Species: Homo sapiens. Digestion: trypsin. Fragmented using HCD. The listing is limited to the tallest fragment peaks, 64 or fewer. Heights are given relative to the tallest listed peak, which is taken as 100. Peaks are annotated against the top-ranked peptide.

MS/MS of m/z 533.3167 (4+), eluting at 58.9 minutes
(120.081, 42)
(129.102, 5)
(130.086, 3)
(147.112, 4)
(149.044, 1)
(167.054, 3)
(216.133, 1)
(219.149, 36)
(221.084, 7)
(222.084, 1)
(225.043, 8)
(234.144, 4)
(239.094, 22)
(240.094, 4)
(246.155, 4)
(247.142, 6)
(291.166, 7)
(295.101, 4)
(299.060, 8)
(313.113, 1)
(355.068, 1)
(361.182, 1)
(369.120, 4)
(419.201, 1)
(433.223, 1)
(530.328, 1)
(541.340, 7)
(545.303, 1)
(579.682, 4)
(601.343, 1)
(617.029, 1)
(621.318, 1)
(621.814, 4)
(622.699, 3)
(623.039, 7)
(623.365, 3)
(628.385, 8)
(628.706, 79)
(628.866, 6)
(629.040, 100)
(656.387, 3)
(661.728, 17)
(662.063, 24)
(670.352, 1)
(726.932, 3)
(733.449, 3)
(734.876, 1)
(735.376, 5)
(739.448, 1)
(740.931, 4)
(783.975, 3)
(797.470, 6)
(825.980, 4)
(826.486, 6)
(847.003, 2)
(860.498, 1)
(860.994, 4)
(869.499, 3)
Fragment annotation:
629.040  y17^3 isotope
628.706  y17^3
120.081  immonium F
219.149  a2
662.063  y18^3 isotope
661.728  y18^3
628.385  y12^2
291.166  y3
541.340  y15^3
247.142  b2
129.102  y1-H2O
579.682  y16^3
147.112  y1
234.144  y2
733.449  y14^2
130.086  y1-NH3
530.328  y10^2
419.201  int(FDR)
216.133  y2-H2O
Hits:
- FVFDRPLPVSRLVSLIGSK (prob. 99%)
Elemental formula: C100H164N26O25; Calculated mass: 2129.2361 Da; Precursor error: +0.7 ppm; Bonds covered: 10 of 18; Protein: Proteasome subunit alpha type-1 (PSMA1, P25786); Protein positions: 97-115; Stretches of unproven order: P6-L7, P8-V9, S10-I16